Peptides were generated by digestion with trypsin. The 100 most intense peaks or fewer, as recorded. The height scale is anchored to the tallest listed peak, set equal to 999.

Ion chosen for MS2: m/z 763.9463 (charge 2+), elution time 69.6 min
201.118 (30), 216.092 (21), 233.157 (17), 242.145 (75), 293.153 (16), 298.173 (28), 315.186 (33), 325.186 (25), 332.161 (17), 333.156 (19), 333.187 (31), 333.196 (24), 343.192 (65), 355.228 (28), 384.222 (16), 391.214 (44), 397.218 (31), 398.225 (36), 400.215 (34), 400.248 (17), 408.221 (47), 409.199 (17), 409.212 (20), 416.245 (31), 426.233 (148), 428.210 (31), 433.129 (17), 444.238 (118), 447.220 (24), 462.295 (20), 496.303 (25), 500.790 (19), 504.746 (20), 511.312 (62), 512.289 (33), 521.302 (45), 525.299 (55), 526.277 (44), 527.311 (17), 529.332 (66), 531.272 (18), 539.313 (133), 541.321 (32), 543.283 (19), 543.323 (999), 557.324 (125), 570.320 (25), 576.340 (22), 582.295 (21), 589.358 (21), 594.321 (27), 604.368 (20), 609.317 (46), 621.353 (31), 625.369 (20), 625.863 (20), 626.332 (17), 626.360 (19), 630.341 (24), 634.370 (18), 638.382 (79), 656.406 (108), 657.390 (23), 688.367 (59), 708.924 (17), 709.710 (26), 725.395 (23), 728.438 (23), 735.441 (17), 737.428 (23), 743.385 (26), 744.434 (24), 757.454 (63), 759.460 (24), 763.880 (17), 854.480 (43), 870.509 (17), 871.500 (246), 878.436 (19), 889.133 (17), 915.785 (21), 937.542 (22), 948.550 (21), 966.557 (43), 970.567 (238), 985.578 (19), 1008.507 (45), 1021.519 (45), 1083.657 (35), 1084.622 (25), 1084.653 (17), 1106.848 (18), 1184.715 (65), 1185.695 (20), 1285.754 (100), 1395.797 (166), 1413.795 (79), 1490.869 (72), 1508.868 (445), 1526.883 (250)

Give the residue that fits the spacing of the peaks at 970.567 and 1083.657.
It works out to 113.090, which fits leucine or isoleucine (L/I) (residue mass 113.084).

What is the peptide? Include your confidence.
1. IQTTIVNTIPLWK [very high, 98%]

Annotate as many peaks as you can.
242.145: b2+; 325.186: b3-H2O+; 333.196: y2+; 343.192: b3+; 416.245: a4+; 426.233: b4-H2O+; 444.238: b4+; 529.332: a5+; 539.313: b5-H2O+; 543.323: y4+; 557.324: b5+; 634.370: y11-H2O++; 638.382: b6-H2O+; 656.406: b6+; 757.454: y6+; 854.480: y7-NH3+; 871.500: b8+; 966.557: b9-H2O+; 970.567: y8+; 1083.657: y9+; 1084.653: y9+ isotope; 1184.715: y10+; 1285.754: y11+; 1395.797: y12-H2O+; 1413.795: y12+; 1526.883: parent+